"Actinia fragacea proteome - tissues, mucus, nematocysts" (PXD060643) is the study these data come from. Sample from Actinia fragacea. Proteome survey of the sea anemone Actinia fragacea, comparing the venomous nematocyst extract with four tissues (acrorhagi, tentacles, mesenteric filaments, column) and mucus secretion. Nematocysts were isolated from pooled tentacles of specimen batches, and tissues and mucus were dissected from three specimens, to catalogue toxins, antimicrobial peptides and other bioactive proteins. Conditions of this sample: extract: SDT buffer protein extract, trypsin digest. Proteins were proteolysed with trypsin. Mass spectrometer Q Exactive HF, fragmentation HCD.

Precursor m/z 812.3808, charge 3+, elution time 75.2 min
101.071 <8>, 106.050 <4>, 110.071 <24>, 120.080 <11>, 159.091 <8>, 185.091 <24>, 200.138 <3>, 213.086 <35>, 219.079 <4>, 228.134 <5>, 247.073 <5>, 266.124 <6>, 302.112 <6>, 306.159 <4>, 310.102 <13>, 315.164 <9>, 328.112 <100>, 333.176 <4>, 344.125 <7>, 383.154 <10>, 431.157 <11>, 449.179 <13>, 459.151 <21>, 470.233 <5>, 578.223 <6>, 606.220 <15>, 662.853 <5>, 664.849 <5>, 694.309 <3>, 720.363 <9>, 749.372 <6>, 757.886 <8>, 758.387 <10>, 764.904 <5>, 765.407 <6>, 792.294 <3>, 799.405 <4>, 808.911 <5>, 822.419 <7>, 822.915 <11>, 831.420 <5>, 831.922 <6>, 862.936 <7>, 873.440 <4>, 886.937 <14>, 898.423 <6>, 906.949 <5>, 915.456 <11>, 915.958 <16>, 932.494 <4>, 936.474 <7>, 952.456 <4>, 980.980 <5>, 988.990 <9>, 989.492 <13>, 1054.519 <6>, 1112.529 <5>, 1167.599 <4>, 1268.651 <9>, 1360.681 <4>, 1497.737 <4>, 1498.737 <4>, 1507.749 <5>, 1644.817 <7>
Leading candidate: DPDMFWDFITLRPETTHQVS (prob. 0.99)
Elemental formula: C110H159N27O34S | Calculated mass: 2434.1263 Da | Error: -2.4 ppm | Bond coverage: 13 of 19 | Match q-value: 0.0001 | Protein match: Catalase (LOC116300772, A0A6P8IFP3) | Residues: 175-194 | Precursor neutral mass: 2434.121 Da | Termini: one end was not made by the enzyme | Residues whose order the peaks leave open: D1-P2, F8-I9, P13-T16, Q18-V19
Peak assignments:
ion	m/z
b3	328.112
b2	213.086
a2	185.091
imm H	110.071
b4	459.151
y15^2 M+1	915.958
b5	606.220
y16^2 M+1	989.492
b3-H2O	310.102
int. FWD	449.179
imm F	120.080
a4	431.157
y15^2	915.456
y14^2 M+1	822.915
y16^2	988.990
y11	1268.651
y3-H2O	315.164
imm W	159.091
imm Q	101.071
y14^2	822.419
int. PDM	344.125
y9	1054.519
a5	578.223
y8	898.423
y13^2 M+1	765.407
int. HQ	266.124
int. WD	302.112
y13^2	764.904
int. DM	247.073
y15-NH3^2	906.949
y4	470.233
int. QV	228.134
y3	333.176
y1	106.050
y10	1167.599
int. DM-CO	219.079
b6	792.294
int. QV-CO	200.138
int. PETTHQ	694.309